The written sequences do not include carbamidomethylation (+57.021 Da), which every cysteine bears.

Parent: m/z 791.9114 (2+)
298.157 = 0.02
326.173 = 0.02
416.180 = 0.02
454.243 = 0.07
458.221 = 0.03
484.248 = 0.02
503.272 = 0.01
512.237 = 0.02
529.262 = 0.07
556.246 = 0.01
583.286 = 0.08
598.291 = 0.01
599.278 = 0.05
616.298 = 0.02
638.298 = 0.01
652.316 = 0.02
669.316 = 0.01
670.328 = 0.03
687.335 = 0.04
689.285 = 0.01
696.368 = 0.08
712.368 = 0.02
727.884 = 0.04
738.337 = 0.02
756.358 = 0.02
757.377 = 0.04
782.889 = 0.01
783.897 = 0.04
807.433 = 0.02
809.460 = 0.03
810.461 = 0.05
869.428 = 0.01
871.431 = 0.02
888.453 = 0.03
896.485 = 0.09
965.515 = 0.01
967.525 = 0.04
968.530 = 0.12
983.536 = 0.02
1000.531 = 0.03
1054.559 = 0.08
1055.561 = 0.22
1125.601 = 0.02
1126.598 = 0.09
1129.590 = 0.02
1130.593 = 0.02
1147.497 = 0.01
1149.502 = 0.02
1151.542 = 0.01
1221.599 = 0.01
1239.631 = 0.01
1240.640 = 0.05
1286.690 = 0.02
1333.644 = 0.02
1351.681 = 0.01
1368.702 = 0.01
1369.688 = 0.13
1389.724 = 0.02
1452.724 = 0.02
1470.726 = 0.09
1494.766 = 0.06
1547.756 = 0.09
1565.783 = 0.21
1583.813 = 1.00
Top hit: ITENASASLLEGVHAA (confidence 0.99)
Mods: none; Chemical formula: C67H111N19O25; Calculated mass: 1581.7999 Da; Precursor error: +5.3 ppm; Share of listed intensity explained: 26%; Measured neutral mass: 1581.808 Da
Peak identities: b3-H2O = 326.173, internal-TENA = 416.180, y5 = 454.243, b4 = 458.221, b5-NH3 = 512.237, b5 = 529.262, y6 = 583.286, b6-H2O = 598.291, b6-NH3 = 599.278, b6 = 616.298, b7-H2O = 669.316, b7 = 687.335, y7 = 696.368, b8-H2O = 756.358, prec-H2O^2+ = 782.889, y8 = 809.460, b9-H2O = 869.428, y9 = 896.485, y10 = 967.525, b10 = 1000.531, y11 = 1054.559, y12 = 1125.601, b11 = 1129.590, b11 M+1 = 1130.593, y13-H2O = 1221.599, y13 = 1239.631, y14 = 1368.702, y15-NH3 = 1452.724

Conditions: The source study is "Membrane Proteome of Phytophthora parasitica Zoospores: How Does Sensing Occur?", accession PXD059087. Organism: Phytophthora nicotianae. Sample conditions: material: zoospore flagella membrane fraction; time: zoospore stage; medium: V8 liquid medium, then 2% water agar for 7 days, zoospores released in water; extract: membrane-enriched (Mem-PER), SDS-PAGE gel band in-gel tryptic digest. The proteins were cleaved with trypsin. Note that the instrument was timsTOF Pro.